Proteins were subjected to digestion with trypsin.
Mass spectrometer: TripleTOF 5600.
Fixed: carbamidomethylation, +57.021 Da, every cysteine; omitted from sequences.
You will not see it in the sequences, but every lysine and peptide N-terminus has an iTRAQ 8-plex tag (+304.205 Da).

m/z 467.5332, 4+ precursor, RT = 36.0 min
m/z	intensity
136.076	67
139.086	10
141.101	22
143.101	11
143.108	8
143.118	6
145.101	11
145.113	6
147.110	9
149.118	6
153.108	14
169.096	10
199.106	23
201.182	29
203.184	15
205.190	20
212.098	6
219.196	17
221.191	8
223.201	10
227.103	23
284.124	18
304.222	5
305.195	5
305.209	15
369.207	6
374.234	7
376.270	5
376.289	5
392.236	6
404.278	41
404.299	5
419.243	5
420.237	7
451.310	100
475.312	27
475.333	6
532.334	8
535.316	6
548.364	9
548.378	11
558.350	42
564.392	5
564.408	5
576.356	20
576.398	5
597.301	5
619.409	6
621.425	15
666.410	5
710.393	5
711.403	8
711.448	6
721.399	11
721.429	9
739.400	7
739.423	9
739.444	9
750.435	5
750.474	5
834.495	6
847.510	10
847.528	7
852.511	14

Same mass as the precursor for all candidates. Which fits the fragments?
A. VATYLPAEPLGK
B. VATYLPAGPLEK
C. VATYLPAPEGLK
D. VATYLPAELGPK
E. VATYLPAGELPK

C fits best. The b and y ion matches total 8 for A, 7 for B, 10 for C, 8 for D and 8 for E.

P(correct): 0.99
Labelled peaks:
* 136.076 = Y immonium
* 141.101 = internal PA-28
* 169.096 = internal PA
* 199.106 = internal PE-28
* 227.103 = internal PE
* 284.124 = internal PEG
* 305.209 = cleaved tag
* 376.289 = a1
* 404.278 = b1
* 451.310 = y1
* 475.312 = b2
* 548.364 = a3
* 558.350 = b3-18
* 564.408 = y2
* 576.356 = b3
* 621.425 = y3
* 721.429 = b4-18
* 739.423 = b4
* 750.474 = y4
* 834.495 = b5-18
* 847.528 = y5
* 852.511 = b5